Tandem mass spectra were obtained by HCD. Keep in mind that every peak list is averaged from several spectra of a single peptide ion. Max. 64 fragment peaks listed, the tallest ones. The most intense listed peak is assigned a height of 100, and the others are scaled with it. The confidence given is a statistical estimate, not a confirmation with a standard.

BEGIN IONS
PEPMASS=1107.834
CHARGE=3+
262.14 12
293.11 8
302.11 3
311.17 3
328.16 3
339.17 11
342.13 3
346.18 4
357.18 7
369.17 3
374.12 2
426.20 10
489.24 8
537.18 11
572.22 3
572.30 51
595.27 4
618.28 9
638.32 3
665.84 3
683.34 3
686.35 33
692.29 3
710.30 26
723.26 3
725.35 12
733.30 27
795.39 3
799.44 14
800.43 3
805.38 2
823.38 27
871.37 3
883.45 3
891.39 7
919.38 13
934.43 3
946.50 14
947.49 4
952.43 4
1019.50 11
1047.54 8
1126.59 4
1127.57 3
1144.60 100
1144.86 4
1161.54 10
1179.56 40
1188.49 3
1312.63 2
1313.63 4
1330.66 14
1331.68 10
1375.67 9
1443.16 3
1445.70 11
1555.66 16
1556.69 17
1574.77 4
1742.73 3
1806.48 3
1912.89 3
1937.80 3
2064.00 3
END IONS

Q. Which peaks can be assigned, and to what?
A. y10 at 1144.60, y5 at 572.30, b11 at 1179.56, y6 at 686.35, y11 at 1330.66, y8 at 946.50, y7 at 799.44, y2 at 262.14, b7 at 725.35, y12 at 1445.70, b3-H2O at 339.17, b11-H2O at 1161.54, y11 isotope at 1331.68, int. PNVD at 426.20, b13 at 1375.67, y9 at 1047.54, b3 at 357.18, y10-H2O at 1126.59, y8 isotope at 947.49, int. PPSSPE at 595.27, y13 at 1574.77, y11-NH3 at 1313.63, int. PTF at 346.18, y7 isotope at 800.43, y10-NH3 at 1127.57, int. PNV at 311.17, b9-NH3 at 934.43, y11++ at 665.84, int. PTF-H2O at 328.16, int. DW at 302.11, int. PED at 342.13, b6 at 638.32, int. PPSS at 369.17, b8-NH3 at 805.38, int. EED at 374.12

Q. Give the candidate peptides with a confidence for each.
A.
1) EVQPPSSPEDIPVY[Phospho]EEDWPTFLNPNVDK: 0.98